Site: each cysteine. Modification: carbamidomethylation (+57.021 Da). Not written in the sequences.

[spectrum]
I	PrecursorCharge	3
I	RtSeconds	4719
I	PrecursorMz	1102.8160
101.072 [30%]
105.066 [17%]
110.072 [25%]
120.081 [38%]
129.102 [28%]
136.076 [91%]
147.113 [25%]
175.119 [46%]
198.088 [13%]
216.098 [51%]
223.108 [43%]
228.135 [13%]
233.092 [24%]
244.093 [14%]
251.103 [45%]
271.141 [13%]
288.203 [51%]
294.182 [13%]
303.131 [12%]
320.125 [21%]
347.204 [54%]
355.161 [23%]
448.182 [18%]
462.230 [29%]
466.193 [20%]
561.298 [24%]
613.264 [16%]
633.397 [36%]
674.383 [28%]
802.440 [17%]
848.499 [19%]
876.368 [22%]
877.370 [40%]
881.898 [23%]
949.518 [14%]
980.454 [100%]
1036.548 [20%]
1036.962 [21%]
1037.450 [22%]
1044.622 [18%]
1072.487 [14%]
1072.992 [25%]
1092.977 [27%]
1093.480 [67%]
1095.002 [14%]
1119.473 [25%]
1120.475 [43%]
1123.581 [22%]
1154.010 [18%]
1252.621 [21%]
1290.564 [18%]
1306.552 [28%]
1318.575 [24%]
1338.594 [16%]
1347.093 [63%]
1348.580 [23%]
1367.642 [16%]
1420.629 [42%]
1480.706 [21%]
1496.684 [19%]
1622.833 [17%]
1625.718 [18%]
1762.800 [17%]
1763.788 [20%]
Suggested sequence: YSSQFGGGSQYAYFHEEDESSFQLVDTAR at M+1
ID confidence: good
PTMs: none | Theoretical neutral mass: 3304.4221 Da | Explained intensity: 58% | Backbone bonds with an ion: 21 of 28 | Neutral mass: 3305.426 Da (M+1 peak) | Residues whose order the peaks leave open: Y1-S2, S3-Q4, G7-Q10, Y13-F14, T27-A28
Assigned peaks:
| m/z | ion |
|---|---|
| 101.072 | imm Q |
| 110.072 | imm H |
| 120.081 | imm F |
| 136.076 | imm Y |
| 175.119 | y1 |
| 198.088 | int SQ-H2O |
| 216.098 | int SQ |
| 223.108 | a2 |
| 233.092 | b2-H2O |
| 251.103 | b2 |
| 303.131 | int SSQ |
| 320.125 | b3-H2O |
| 347.204 | y3 |
| 448.182 | b4-H2O |
| 462.230 | y4 |
| 466.193 | b4 |
| 561.298 | y5 |
| 613.264 | b5 |
| 674.383 | y6 |
| 802.440 | y7 |
| 881.898 | y15(2+) |
| 949.518 | y8 |
| 1036.548 | y9 |
| 1036.962 | y17(2+) |
| 1072.487 | y18(2+) |
| 1072.992 | y18(2+) iso1 |
| 1123.581 | y10 |
| 1154.010 | y19(2+) |
| 1252.621 | y11 |
| 1318.575 | y23(2+) |
| 1338.594 | y24-NH3(2+) |
| 1347.093 | y24(2+) |
| 1367.642 | y12 |
| 1420.629 | y25(2+) |
| 1496.684 | y13 |
| 1625.718 | y14 |
| 1762.800 | y15 |

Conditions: Derived from Homo sapiens. Recorded for this sample: material: kidney tissue; method: LC-MS/MS, Q Exactive HF. The digesting enzyme was trypsin. For these spectra the fragmentation method was HCD.